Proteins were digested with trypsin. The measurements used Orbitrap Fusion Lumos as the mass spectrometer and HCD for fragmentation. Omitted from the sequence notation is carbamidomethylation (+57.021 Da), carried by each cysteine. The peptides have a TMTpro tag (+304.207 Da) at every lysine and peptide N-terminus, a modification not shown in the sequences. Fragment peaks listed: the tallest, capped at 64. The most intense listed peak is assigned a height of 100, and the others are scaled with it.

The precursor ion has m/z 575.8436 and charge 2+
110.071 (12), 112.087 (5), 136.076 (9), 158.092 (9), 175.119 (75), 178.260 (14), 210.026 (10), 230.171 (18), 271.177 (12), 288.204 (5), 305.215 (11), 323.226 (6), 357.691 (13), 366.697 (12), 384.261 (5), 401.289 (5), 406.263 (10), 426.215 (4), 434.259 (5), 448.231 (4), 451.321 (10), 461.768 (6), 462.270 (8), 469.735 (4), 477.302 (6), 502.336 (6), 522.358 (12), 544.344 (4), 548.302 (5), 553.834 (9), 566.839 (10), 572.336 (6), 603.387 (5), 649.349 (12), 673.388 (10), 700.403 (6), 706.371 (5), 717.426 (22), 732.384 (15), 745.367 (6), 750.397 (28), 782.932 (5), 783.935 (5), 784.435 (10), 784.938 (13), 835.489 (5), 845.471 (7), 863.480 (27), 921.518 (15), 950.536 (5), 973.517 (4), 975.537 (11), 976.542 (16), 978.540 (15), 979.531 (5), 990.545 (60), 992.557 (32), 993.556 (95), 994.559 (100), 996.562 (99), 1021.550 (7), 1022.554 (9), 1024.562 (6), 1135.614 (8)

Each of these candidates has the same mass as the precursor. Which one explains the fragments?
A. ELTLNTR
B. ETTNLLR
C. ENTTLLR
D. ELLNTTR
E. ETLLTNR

Selected: C, ENTTLLR. The counts of b and y ions that match are 3 for A, 7 for B, 11 for C, 3 for D and 3 for E.

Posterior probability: 99%
Interpreted peaks:
imm(R-17): 112.087
y1-17: 158.092
y1: 175.119
y2-17: 271.177
y2: 288.204
intact tag: 305.215
y3-17: 384.261
y3: 401.289
a1: 406.263
b1: 434.259
y4: 502.336
b2: 548.302
prec-18^2+: 566.839
y5: 603.387
b3: 649.349
y6-17: 700.403
y6: 717.426
b4-18: 732.384
b4: 750.397
a5: 835.489
b5-18: 845.471
b5: 863.480